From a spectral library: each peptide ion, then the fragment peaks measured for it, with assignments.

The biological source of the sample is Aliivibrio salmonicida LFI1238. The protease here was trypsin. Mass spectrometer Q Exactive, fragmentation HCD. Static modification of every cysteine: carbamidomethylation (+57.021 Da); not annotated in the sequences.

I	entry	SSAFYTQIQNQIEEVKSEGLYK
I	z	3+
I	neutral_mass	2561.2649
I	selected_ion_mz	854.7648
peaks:
1. 183.076 [0.15]
2. 191.118 [0.16] int AF-CO
3. 195.076 [0.06]
4. 197.128 [0.09]
5. 200.103 [0.07]
6. 212.103 [0.05] int TQ-H2O
7. 214.155 [0.07] int QI-CO
8. 219.113 [0.09] int AF
9. 226.082 [0.09]
10. 228.098 [1.00] b(3)-H2O
11. 230.113 [0.32] int TQ
12. 237.123 [0.06] int YT-CO
13. 240.098 [0.06]
14. 242.150 [0.14] int QI
15. 243.109 [0.15] int QN
16. 246.108 [0.46] b(3)
17. 247.108 [0.09] int YT-H2O
18. 265.118 [0.09] int YT
19. 283.144 [0.18] int FY-CO
20. 306.145 [0.06] int SAF
21. 310.176 [0.30] y(2)
22. 311.138 [0.12] int FY
23. 343.198 [0.10] int TQI
24. 348.155 [0.09]
25. 353.182 [0.05]
26. 354.141 [0.10]
27. 356.193 [0.07] int IQN
28. 364.149 [0.08]
29. 365.182 [0.23] a(4)
30. 371.168 [0.08] int QNQ
31. 375.166 [0.19] b(4)-H2O
32. 393.177 [0.32] b(4)
33. 467.224 [0.09]
34. 480.282 [0.20] y(4)
35. 484.253 [0.08] int QIQN
36. 515.283 [0.07]
37. 528.245 [0.06]
38. 595.284 [0.06]
39. 609.325 [0.08] y(5)
40. 678.347 [0.07] y(6)-H2O
41. 696.357 [0.30] y(6)
42. 768.899 [0.12] y(13)²⁺
43. 823.923 [0.10] y(14)-H2O²⁺
44. 824.444 [0.21] y(7)
45. 824.918 [0.16]
46. 825.462 [0.11]
47. 832.927 [0.13] y(14)²⁺
48. 889.469 [0.21] y(15)²⁺
49. 923.519 [0.14] y(8)
50. 944.496 [0.06] y(16)-H2O²⁺
51. 944.989 [0.14] y(16)-NH3²⁺
52. 953.507 [0.06] y(16)²⁺
53. 995.515 [0.06] y(17)-NH3²⁺
54. 1004.024 [0.22] y(17)²⁺
55. 1052.564 [0.15] y(9)
56. 1077.047 [0.06] y(18)-NH3²⁺
57. 1085.556 [0.12] y(18)²⁺
58. 1163.593 [0.06] y(10)-H2O
59. 1181.605 [0.38] y(10)
60. 1294.687 [0.24] y(11)
61. 1422.750 [0.08] y(12)
62. 1536.791 [0.19] y(13)
63. 1647.828 [0.09] y(14)-NH3
64. 1664.849 [0.10] y(14)
END
Certainty: 0.99

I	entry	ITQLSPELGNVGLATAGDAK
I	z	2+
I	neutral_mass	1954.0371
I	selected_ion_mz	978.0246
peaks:
1. 147.113 [0.09] y(1)
2. 173.128 [0.06]
3. 187.144 [0.07] a(2)
4. 195.076 [0.06]
5. 197.128 [0.43] b(2)-H2O
6. 199.107 [0.09] int PE-CO
7. 201.123 [0.16] y(2)-NH3
8. 212.103 [0.11] int TQ-H2O
9. 214.155 [0.18] int QL-CO
10. 215.139 [0.14] b(2)
11. 218.150 [0.26] y(2)
12. 225.123 [0.08]
13. 227.102 [0.23] int PE
14. 230.113 [0.56] int TQ
15. 240.097 [0.08]
16. 242.150 [0.23] int QL
17. 284.160 [0.11]
18. 296.197 [0.12]
19. 311.171 [0.19] int QLS-H2O
20. 312.155 [0.11]
21. 314.134 [0.07] int SPE
22. 325.187 [0.84] b(3)-H2O
23. 327.165 [0.09]
24. 329.181 [0.18] int QLS
25. 340.186 [0.15] int PEL
26. 343.197 [0.67] b(3)
27. 367.197 [0.09]
28. 377.181 [0.07]
29. 385.207 [0.06]
30. 390.198 [0.18] y(4)
31. 394.208 [0.07]
32. 395.190 [0.07]
33. 397.244 [0.07]
34. 412.219 [0.31]
35. 414.198 [0.10] int ELGN
36. 424.255 [0.05]
37. 428.286 [0.09] a(4)
38. 430.229 [0.18] int TQLS
39. 456.281 [0.18] b(4)
40. 461.235 [0.24] y(5)
41. 494.223 [0.06]
42. 495.256 [0.05]
43. 498.290 [0.05]
44. 507.292 [0.06]
45. 511.251 [0.09] int PELGN
46. 525.302 [0.15] b(5)-H2O
47. 526.284 [0.05] b(5)-NH3
48. 543.314 [0.10] b(5)
49. 562.282 [0.26] y(6)
50. 610.319 [0.14] int PELGNV
51. 633.320 [0.32] y(7)
52. 706.871 [0.13] y(15)²⁺
53. 746.402 [0.09] y(8)
54. 803.424 [0.54] y(9)
55. 902.493 [0.15] y(10)
56. 1016.537 [0.09] y(11)
57. 1073.558 [0.44] y(12)
58. 1186.640 [0.22] y(13)
59. 1195.593 [0.14]
60. 1394.730 [0.07] y(15)-H2O
61. 1395.724 [0.09] y(15)-H2O 13C
62. 1412.737 [1.00] y(15)
63. 1499.769 [0.34] y(16)
64. 1612.858 [0.07] y(17)
END
Certainty: 0.99